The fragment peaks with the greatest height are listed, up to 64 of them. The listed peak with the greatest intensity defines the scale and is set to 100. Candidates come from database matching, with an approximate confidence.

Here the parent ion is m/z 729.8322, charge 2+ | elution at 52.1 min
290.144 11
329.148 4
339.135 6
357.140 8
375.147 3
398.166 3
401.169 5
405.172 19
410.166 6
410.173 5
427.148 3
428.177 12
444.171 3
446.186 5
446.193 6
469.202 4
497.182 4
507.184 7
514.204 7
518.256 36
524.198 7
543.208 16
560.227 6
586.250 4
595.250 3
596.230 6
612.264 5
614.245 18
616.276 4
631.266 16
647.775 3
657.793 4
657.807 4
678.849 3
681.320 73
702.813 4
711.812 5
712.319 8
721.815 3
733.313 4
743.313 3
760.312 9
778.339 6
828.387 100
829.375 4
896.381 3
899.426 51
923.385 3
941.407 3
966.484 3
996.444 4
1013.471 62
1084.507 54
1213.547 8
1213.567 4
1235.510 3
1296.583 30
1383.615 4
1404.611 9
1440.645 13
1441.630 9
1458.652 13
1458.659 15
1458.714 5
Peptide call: GSTEANAFYIDDR 0.99
Mods: none
Error: +5.2 ppm
Neutral mass: 1457.650 Da
Order not shown by the fragments: G1-S2, D12-R13
Annotated peaks: 290.14 = y2; 357.14 = b4-H2O; 375.15 = b4; 405.17 = y3; 428.18 = b5-H2O; 446.19 = b5; 518.26 = y4; 543.21 = b6-NH3; 560.23 = b6; 614.25 = b7-NH3; 631.27 = b7; 657.81 = y11^2; 681.32 = y5; 760.31 = b8-H2O; 778.34 = b8; 828.39 = y6; 899.43 = y7; 923.39 = b9-H2O; 941.41 = b9; 996.44 = y8-NH3; 1013.47 = y8; 1084.51 = y9; 1213.55 = y10; 1296.58 = y11-H2O; 1383.62 = y12-H2O; 1458.65 = prec

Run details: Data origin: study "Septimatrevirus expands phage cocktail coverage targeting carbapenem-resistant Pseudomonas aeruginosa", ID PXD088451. The digesting enzyme was trypsin. MS instrument: timsTOF HT.